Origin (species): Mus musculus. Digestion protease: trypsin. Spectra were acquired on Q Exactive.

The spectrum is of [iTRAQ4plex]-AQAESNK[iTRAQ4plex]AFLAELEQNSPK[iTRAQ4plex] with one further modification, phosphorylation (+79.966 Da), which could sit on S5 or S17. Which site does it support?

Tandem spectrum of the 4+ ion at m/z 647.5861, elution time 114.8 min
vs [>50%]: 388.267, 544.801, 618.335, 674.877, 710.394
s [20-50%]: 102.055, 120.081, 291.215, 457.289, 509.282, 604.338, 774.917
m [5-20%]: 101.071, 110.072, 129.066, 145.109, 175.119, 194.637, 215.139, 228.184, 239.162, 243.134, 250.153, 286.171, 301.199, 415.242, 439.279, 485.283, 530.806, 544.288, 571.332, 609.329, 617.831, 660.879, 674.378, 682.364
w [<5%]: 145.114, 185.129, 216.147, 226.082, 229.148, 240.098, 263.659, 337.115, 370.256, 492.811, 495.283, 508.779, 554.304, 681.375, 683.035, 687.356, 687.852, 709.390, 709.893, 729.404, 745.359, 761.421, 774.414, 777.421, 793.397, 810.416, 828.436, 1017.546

The fragment evidence, b8++ at 544.801, b9++ at 618.335 and b10++ at 674.877, agrees with S17 but not with S5. So it is S17: [iTRAQ4plex]-AQAESNK[iTRAQ4plex]AFLAELEQNS[Phospho]PK[iTRAQ4plex].

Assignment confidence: 0.99
Assigned peaks: 291.22 [y1], 388.27 [y2], 194.64 [y2++], 216.15 [b1], 415.24 [b3], 544.29 [b4], 745.36 [b6], 509.28 [b7++], 544.80 [b8++], 618.34 [b9++], 674.88 [b10++], 710.39 [b11++], 774.92 [b12++], 370.26 [y2-H2O], 457.29 [y3-H3PO4], 229.15 [y3-H3PO4++], 571.33 [y4-H3PO4], 286.17 [y4-H3PO4++], 828.44 [y6-H3PO4], 609.33 [b9-H2O++], 185.13 [internal LA], 215.14 [internal EL-CO], 243.13 [internal EL], 101.07 [imm. Q], 102.06 [imm. E], 120.08 [imm. F], 145.11 [whole tag]